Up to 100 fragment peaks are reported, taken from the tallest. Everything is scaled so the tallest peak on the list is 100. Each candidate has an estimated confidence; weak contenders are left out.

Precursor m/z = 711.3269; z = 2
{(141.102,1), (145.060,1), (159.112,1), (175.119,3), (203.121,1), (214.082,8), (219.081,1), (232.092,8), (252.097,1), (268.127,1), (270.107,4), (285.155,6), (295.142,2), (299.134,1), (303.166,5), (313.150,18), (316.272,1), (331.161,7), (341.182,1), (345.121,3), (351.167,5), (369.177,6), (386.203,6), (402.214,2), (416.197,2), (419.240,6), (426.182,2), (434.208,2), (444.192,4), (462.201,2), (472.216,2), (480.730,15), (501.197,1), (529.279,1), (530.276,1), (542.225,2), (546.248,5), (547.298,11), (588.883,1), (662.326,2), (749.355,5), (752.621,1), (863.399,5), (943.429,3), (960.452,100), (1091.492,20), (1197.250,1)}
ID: SGSVMPNSDQPFR (almost certain)
Modified residues: none
Monoisotopic mass: 1420.6405 Da
Error: -0.9 ppm
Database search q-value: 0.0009
Measured neutral mass: 1420.639 Da
Stretches of unproven order: S1-G2, P11-F12
Fragment assignments: 145.060: b(2); 175.119: y(1); 214.082: b(3)-18; 232.092: b(3); 299.134: internal-PNS; 303.166: a(4); 313.150: b(4)-18; 331.161: b(4); 402.214: y(3)-17; 419.240: y(3); 434.208: a(5); 444.192: b(5)-18; 462.201: b(5); 472.216: y(8)-17^2; 480.730: y(8)^2; 530.276: y(4)-17; 546.248: y(9)^2; 547.298: y(4); 662.326: y(5); 749.355: y(6); 863.399: y(7); 943.429: y(8)-17; 960.452: y(8); 1091.492: y(9)

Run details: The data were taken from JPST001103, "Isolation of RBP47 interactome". Taxon: Arabidopsis thaliana. Recorded for this sample: material: leaf; extract: anti-GFP immunoprecipitate, on-bead tryptic digest. Cleaved with trypsin. What were the spectra measured on? LTQ Orbitrap.